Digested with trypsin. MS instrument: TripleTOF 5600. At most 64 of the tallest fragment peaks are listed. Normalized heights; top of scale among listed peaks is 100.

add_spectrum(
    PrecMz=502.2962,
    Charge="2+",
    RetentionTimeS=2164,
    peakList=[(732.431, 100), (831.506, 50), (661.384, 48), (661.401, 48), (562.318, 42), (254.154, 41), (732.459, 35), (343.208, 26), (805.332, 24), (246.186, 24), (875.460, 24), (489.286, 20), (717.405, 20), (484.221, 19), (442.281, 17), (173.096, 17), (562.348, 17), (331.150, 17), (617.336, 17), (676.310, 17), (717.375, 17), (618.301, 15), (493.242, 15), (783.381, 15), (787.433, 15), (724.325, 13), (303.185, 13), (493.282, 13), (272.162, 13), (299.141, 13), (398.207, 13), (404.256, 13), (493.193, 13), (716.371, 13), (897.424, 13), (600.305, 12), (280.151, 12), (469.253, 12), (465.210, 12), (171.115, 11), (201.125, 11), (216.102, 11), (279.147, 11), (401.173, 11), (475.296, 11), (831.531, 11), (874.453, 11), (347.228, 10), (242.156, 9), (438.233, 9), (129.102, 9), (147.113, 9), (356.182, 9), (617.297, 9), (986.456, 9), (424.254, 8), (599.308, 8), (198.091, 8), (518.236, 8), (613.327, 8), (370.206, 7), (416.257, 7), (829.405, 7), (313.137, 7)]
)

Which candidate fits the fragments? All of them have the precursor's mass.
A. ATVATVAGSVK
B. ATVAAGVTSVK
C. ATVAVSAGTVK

Answer: C, ATVAVSAGTVK.

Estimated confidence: confident, 99%
Interpreted peaks: 129.102: y_1-H2O | 147.113: y_1 | 173.096: b_2 | 246.186: y_2 | 254.154: b_3-H2O | 272.162: b_3 | 347.228: y_3 | 404.256: y_4 | 416.257: y_9^2 | 424.254: b_5-H2O | 475.296: y_5 | 493.282: precursor-H2O^2 | 562.318: y_6 | 661.384: y_7 | 732.431: y_8 | 831.506: y_9